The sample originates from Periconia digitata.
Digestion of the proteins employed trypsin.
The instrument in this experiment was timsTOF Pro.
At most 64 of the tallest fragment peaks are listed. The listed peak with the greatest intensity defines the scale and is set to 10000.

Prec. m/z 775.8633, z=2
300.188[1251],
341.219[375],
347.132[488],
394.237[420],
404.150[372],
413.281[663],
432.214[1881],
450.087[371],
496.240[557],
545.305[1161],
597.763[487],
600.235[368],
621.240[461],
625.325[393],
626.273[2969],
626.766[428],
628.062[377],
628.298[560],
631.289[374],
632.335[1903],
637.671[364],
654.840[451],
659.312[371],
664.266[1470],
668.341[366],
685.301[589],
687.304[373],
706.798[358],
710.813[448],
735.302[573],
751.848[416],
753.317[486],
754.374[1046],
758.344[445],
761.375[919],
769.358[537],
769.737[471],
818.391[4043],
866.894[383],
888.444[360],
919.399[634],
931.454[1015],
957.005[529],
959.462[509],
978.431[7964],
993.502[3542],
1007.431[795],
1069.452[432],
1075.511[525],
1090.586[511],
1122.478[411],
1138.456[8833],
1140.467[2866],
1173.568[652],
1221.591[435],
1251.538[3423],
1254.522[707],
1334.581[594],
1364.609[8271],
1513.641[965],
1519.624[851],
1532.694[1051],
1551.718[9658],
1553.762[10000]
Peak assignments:
y9	1138.456
y11	1364.609
y8	978.431
y7	818.391
y10	1251.538
y10++	626.273
y5	632.335
y3	432.214
b3	300.188
y4	545.305
y6	761.375
b4	413.281
b8	919.399
ID: SVILC[Carbamidomethyl]C[Carbamidomethyl]GESLEQR
ID confidence: very strong
Chemical formula: C62H107N19O23S2; Matched intensity: 46%; Bonds covered: 9 of 12; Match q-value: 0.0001; Protein's organism: Periconia digitata; Neutral mass: 1549.712 Da; Peptide ends: one end was not made by the enzyme